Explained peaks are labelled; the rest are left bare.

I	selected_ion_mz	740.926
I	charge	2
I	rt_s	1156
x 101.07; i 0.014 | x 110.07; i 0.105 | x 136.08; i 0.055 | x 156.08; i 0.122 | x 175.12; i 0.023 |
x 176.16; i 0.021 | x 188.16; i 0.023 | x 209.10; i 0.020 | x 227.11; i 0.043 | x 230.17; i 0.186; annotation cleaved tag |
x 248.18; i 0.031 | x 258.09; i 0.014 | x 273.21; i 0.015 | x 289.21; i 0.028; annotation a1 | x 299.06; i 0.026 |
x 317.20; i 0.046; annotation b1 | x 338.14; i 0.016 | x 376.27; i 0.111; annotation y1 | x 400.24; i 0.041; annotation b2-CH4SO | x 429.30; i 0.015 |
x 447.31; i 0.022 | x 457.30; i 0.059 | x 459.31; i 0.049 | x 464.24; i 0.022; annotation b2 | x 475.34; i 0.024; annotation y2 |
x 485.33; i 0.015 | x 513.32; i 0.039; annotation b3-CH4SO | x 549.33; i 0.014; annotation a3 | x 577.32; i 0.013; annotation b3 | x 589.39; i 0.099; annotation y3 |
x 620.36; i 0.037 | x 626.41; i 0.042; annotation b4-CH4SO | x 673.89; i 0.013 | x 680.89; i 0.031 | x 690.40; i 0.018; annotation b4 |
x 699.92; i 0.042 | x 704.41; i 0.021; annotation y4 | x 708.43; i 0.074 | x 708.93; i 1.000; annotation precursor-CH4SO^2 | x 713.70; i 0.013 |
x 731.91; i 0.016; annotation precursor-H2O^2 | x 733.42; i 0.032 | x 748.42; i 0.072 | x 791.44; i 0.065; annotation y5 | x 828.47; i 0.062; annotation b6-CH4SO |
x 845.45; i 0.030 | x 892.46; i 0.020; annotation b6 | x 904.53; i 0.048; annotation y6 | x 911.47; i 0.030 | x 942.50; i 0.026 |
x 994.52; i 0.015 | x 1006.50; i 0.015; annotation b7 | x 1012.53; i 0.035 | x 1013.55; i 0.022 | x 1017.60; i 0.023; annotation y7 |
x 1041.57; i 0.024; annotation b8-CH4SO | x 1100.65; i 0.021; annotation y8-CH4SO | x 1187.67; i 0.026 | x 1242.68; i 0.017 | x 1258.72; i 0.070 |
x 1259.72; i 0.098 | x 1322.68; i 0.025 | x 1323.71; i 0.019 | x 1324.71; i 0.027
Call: [TMT6plex]-SM[Oxidation]ILSDNVK[TMT6plex] (confidence 99%)
Formula: C58[13C]8H115N13[15N]2O20S
Cleavages seen: 8 of 8
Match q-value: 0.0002
Protein: Rho GTPase-activating protein 15 (ARHGAP15, Q5ZMM3)
Location: 42-50
Organism: Gallus gallus
Residues whose order the peaks leave open: none

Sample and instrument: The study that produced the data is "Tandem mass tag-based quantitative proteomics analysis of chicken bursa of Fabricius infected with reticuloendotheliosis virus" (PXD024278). The sample analysed here came from Gallus gallus. The study examines how reticuloendotheliosis virus infection changes the proteome of the chicken bursa of Fabricius over time. Uninfected control chickens were compared with chickens 7, 14, 21 and 28 days after intraperitoneal infection, three chickens per group, using TMT labelling with all groups pooled in each multiplexed set. enzyme=trypsin. MS2 spectra: HCD, acquired on Q Exactive Plus.